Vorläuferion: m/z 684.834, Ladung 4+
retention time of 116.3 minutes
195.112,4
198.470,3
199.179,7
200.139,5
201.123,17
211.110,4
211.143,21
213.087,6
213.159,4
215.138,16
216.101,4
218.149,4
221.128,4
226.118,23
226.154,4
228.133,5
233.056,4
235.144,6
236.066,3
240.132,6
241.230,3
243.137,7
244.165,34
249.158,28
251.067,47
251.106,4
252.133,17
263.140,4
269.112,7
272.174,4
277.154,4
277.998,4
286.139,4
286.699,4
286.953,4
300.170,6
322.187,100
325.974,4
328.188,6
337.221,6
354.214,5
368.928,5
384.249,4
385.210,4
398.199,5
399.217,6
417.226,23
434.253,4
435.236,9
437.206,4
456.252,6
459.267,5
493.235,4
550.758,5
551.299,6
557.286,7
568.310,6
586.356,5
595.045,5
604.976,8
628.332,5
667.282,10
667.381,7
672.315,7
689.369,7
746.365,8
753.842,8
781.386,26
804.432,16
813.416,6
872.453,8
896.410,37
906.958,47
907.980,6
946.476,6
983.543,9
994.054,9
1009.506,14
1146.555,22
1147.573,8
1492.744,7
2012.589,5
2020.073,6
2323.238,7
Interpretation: GPPLWEEDPGAKDVVHLDSEKDFR
Confidence: high
Modifications: none
Chemical formula: C122H182N32O40
Calculated mass: 2735.3191 Da
Neutral mass: 2735.307 Da
Matched peaks: 322.187 = y2, 437.206 = y3, 781.386 = y6, 896.410 = y7, 1009.506 = y8, 1146.555 = y9, 906.958 = y16 2+, 604.976 = y16 3+, 252.133 = b3, 551.299 = b5, 746.365 = b14 2+, 226.118 = internal PGA, 354.214 = internal PGAK, 568.310 = internal PGAKDV

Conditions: The sample is from Homo sapiens. Sample conditions: material: colon mucosa biopsy (sigmoid); clinical group: ulcerative colitis (non-inflamed tissue); method: nanoLC C18, Q Exactive Plus, positive DDA, label-free. Peptides were produced with trypsin as the protease. Peptides were fragmented with HCD.